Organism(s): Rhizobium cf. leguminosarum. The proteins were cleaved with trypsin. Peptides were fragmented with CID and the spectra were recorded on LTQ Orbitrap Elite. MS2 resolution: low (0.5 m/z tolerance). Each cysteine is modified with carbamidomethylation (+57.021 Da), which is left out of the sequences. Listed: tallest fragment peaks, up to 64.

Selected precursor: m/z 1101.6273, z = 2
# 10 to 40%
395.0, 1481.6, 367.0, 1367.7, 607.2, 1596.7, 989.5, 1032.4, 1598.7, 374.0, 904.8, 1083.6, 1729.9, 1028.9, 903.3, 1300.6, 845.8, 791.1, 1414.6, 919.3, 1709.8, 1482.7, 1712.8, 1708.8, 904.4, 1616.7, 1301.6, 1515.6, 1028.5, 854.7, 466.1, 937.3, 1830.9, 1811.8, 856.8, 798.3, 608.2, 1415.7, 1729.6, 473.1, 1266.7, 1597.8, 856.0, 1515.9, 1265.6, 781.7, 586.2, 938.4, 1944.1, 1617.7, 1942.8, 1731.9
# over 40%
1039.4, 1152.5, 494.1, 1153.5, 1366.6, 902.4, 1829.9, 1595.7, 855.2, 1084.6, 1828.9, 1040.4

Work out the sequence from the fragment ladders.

Precursor record: m/z 1101.6273 | charge 2+ | neutral mass 2201.240 Da.

The y series is read from the C-terminus and starts from water plus a proton (19.018):
y? 374.0: +355.0 = a gap, left open
y? 473.1: +99.1 = V
y? 586.2: +113.1 = L/I
y? 902.4: +316.2 = tentatively C(+57.02) + R, order unknown
y? 1039.4: +137.0 = H
y? 1152.5: +113.1 = L/I
y? 1265.6: +113.1 = L/I
y? 1366.6: +101.0 = T
y? 1481.6: +115.0 = D
y? 1595.7: +114.1 = N
y? 1708.8: +113.1 = L/I
Difference between MH+ and the last y ion: 493.4 = a gap, left open

b-ion series, N-terminus onward, starting at 1.007 (a proton):
b? 395.0: +394.0 = a gap, left open
b? 494.1: +99.1 = V
b? 607.2: +113.1 = L/I
b? 937.3: +330.1 = a gap, left open
b? 1300.6: +363.3 = a gap, left open
b? 1414.6: +114.0 = N
b? 1515.6: +101.0 = T
b? 1616.7: +101.1 = T
b? 1729.9: +113.2 = L/I
b? 1828.9: +99.0 = V
b? 1942.8: +113.9 = N
Final b -> MH+ less water: 241.4 = tentatively K/Q + L/I, order unknown

These steps get as far as <gap 394.0>VLNDTLLHNTTLVN<gap 241.4>, leaving the gaps open. Each L may be isoleucine.

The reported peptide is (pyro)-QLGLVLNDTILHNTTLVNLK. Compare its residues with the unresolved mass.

394.0 = (pyro)-QLGL (calculated 394.222)
241.4 = LK (calculated 241.179)
Whole peptide: calculated 2201.242 Da, measured 2201.240.

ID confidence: near certain, 99%
Marked peaks: {"374.0": "y3", "395.0": "b4", "466.1": "a5", "473.1": "y4", "494.1": "b5", "586.2": "y5", "607.2": "b6", "798.3": "y14++", "845.8": "y15-H2O++", "855.2": "y15++", "902.4": "y8", "903.3": "y8 M+1", "919.3": "b9-H2O", "937.3": "b9", "938.4": "b9 M+1", "989.5": "y18++", "1028.5": "b19++", "1032.4": "b10-H2O", "1039.4": "y9", "1040.4": "y9 M+1", "1152.5": "y10", "1153.5": "y10 M+1", "1265.6": "y11", "1300.6": "b12", "1301.6": "b12 M+1", "1366.6": "y12", "1367.7": "y12 M+1", "1414.6": "b13", "1415.7": "b13 M+1", "1481.6": "y13", "1482.7": "y13 M+1", "1515.6": "b14", "1595.7": "y14", "1596.7": "y14 M+1", "1598.7": "b15-H2O", "1616.7": "b15", "1617.7": "b15 M+1", "1708.8": "y15", "1709.8": "y15 M+1", "1712.8": "b16-NH3", "1729.9": "b16", "1811.8": "b17-NH3", "1828.9": "b17", "1829.9": "b17 M+1", "1942.8": "b18"}